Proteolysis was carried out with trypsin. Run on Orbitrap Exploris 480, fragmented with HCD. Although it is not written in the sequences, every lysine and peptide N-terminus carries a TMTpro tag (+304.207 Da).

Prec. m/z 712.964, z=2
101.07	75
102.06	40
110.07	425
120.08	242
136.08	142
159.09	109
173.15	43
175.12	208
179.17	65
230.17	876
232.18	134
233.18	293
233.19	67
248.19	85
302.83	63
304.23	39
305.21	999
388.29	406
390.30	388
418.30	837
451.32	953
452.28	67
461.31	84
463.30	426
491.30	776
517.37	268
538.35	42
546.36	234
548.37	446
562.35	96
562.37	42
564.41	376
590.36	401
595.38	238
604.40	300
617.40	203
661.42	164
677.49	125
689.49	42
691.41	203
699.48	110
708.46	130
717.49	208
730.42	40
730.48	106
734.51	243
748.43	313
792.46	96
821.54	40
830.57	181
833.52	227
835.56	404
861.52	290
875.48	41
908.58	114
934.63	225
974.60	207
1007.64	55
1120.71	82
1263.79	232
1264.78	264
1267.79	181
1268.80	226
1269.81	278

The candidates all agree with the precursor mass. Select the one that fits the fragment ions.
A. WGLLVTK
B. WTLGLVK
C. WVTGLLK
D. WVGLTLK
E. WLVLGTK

C

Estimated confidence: near certain, 99%
Fragment assignments:
- 305.21: cleaved tag
- 451.32: y1
- 491.30: b1
- 463.30: a1
- 835.56: y5
- 590.36: b2
- 564.41: y2
- 748.43: b4
- 861.52: b5
- 734.51: y4
- 833.52: a5
- 934.63: y6
- 717.49: y4-NH3
- 974.60: b6
- 691.41: b3
- 677.49: y3
- 159.09: immonium W
- 562.37: a2
- 730.42: b4-H2O